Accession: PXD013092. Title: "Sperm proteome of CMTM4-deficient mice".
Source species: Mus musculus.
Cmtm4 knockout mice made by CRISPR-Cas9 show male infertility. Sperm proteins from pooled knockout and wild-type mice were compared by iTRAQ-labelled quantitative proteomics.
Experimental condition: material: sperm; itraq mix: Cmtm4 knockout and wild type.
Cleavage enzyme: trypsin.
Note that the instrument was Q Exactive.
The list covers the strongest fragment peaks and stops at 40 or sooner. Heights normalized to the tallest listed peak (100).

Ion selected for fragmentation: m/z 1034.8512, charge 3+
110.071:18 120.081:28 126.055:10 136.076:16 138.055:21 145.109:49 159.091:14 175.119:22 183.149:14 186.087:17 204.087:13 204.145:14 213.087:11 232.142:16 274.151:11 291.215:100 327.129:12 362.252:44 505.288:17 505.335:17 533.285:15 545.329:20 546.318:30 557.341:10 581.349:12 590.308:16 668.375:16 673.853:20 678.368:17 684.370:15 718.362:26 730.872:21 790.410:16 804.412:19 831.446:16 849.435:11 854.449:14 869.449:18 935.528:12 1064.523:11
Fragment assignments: y1 291.215 | y2 362.252 | y4 678.368 | y6 849.435 | y9 1064.523 | b1 232.142 | b4 533.285 | b5 590.308 | b6 718.362 | b7 831.446 | b11++ 673.853 | b12++ 730.872 | b13++ 804.412 | y3-H2O 546.318 | y3-NH3++ 274.151 | a1 204.145 | a4 505.288 | int. GQ 186.087 | int. PD 213.087 | int. PDN 327.129 | imm. F 120.081 | imm. W 159.091 | intact tag 145.109
Match: [iTRAQ4plex]-SGPFGQIFRPDNFVFGQSGAGNNW[Oxidation]AK[iTRAQ4plex] (75%)
Measured neutral mass: 3101.532 Da